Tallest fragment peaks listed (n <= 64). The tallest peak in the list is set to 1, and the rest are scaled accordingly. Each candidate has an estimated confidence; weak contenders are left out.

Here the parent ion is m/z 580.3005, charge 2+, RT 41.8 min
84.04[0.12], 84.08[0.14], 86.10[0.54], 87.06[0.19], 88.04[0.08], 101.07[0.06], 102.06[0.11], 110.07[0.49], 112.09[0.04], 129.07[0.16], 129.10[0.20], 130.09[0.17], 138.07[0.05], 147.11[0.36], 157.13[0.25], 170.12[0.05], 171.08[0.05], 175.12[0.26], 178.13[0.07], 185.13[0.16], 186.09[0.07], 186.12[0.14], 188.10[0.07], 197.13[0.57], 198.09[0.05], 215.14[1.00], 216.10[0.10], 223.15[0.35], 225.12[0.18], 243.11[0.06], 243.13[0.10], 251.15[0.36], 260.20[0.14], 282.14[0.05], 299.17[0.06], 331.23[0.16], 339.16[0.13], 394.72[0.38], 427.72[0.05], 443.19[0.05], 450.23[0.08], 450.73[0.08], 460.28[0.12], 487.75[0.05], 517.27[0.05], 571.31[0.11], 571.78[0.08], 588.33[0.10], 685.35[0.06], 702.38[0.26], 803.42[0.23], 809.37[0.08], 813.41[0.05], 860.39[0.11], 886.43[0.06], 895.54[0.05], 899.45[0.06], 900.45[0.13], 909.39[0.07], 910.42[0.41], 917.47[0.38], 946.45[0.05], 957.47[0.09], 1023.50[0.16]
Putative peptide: EINTNQEALK (confidence 0.99)
Bonds covered: 8 of 9 | Organism: Mus musculus | Order not fixed by the main ion series: E1-I2
Explained peaks: 84.04 [immonium E-H2O]; 84.08 [immonium K-NH3]; 86.10 [immonium L/I]; 87.06 [immonium N]; 101.07 [immonium Q]; 102.06 [a1]; 129.10 [y1-H2O]; 130.09 [y1-NH3]; 147.11 [y1]; 157.13 [internal AL-CO]; 185.13 [internal AL]; 188.10 [internal NT-CO]; 198.09 [internal NT-H2O]; 215.14 [a2]; 216.10 [internal NT]; 225.12 [b2-H2O]; 243.11 [internal NQ]; 243.13 [b2]; 260.20 [y2]; 331.23 [y3]; 339.16 [b3-H2O]; 443.19 [internal NQEA]; 450.23 [y8-H2O(2+)]; 450.73 [y8-NH3(2+)]; 460.28 [y4]; 571.31 [y5-NH3]; 571.78 [p-NH3(2+)]; 588.33 [y5]; 685.35 [y6-NH3]; 702.38 [y6]; 803.42 [y7]; 899.45 [y8-H2O]; 900.45 [y8-NH3]; 917.47 [y8]

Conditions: The biological source of the sample is Mus musculus. The sample: genotype: wild type. Proteolysis: trypsin. Fragment spectra were generated by HCD and measured on Q Exactive Plus.